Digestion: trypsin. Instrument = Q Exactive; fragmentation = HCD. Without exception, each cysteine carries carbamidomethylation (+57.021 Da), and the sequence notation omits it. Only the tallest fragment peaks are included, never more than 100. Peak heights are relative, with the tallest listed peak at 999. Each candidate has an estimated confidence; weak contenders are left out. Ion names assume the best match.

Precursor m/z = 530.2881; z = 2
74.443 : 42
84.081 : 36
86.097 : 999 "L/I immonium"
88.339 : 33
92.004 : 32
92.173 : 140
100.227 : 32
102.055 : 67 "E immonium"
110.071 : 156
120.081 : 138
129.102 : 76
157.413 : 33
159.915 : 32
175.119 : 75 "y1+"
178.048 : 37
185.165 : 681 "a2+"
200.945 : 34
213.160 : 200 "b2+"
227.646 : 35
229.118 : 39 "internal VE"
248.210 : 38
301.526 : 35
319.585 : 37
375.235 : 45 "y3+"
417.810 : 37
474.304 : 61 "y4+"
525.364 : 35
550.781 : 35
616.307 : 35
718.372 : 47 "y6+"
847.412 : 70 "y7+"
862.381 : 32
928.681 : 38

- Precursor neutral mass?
  1058.562 Da. Working: subtract the proton mass 1.00728 from the m/z, then multiply by 2.

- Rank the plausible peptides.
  {"LVEDEVSIR": "secure, 99%"}